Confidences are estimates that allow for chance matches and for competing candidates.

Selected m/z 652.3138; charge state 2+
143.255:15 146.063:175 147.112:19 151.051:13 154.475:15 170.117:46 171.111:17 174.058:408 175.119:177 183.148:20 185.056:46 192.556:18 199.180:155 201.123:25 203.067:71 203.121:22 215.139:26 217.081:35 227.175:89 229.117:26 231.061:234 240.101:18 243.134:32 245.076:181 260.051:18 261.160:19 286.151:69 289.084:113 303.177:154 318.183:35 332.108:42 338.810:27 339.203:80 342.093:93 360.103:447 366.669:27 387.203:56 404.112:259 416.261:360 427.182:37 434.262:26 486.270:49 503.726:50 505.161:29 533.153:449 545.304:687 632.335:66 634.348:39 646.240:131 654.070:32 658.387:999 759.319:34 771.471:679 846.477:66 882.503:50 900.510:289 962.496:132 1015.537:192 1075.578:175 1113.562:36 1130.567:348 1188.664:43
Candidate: [Acetyl]-MDDELLELQR - almost certain, 99%
Mods: acetylation on the N-terminus | Mass error: +0.4 ppm | Intensity explained: 84% | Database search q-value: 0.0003 | Measured neutral mass: 1302.613 Da | Stretches of unproven order: none
Fragment annotation: a1+ = 146.063, b1+ = 174.058, y1+ = 175.119, int. LL-CO = 199.180, int. DD-CO = 203.067, int. EL-CO = 215.139, int. DE-CO = 217.081, int. LL = 227.175, int. DD = 231.061, int. EL = 243.134, int. DE = 245.076, y2-NH3+ = 286.151, b2+ = 289.084, y2+ = 303.177, int. DDE-H2O = 342.093, int. DDE = 360.103, b3+ = 404.112, y3+ = 416.261, a4+ = 505.161, b4+ = 533.153, y4+ = 545.304, b5+ = 646.240, y5+ = 658.387, b6+ = 759.319, y6+ = 771.471, y7-H2O+ = 882.503, y7+ = 900.510, y8+ = 1015.537, y9+ = 1130.567

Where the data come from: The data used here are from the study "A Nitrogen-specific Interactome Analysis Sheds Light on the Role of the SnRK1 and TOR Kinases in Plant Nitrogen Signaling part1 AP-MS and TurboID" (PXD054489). The sample derives from Arabidopsis thaliana. The study maps nitrogen-dependent interactomes of the SnRK1 and TOR kinase complexes in Arabidopsis PSB-D cell suspension cultures. Bait fusions were analysed by GSrhino affinity purification or TurboID proximity labeling, in triplicate, under 48 h nitrogen starvation or after 1 mM KNO3 repletion (15 min or 1 h), with wild-type or GFP-TurboID negative controls. Sample conditions: strain: PSB-D cell culture; material: cell suspension culture cells. Proteolytic enzyme: trypsin. Recorded on Q Exactive.